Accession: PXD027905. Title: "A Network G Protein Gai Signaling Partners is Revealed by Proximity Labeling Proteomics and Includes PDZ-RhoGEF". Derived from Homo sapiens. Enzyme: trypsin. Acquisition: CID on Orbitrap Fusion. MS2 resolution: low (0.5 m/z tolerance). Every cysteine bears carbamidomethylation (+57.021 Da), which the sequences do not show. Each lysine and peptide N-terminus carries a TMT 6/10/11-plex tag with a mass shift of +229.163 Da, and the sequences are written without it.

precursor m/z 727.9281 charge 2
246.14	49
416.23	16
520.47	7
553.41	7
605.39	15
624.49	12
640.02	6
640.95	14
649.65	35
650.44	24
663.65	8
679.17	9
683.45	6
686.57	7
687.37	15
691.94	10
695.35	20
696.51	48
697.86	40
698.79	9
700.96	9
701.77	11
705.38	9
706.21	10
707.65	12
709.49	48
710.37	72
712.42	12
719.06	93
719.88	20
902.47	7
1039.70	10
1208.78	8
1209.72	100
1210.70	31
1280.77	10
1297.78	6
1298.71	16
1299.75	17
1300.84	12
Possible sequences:
#1 GEHALKDAR | 0.95
Molecular formula: C57[13C]8H109N17[15N]2O18 | Precursor mass error: +0.6 ppm | Cleavages seen: 5 of 8 | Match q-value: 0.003 | Source protein: Keratin, type II cytoskeletal 2 epidermal (KRT2, P35908) | Protein positions: 431-439 | Species: Homo sapiens | Neutral mass: 1453.842 Da | Stretches of unproven order: G1-E2, L5-D7
Annotated peaks: 246.14 = y2; 416.23 = b2; 520.47 = y7^2; 553.41 = b3; 605.39 = b7^2; 624.49 = b4; 640.95 = b8^2; 719.06 = precursor-18^2; 902.47 = y6; 1039.70 = y7; 1209.72 = b7; 1210.70 = b7 M+1; 1280.77 = b8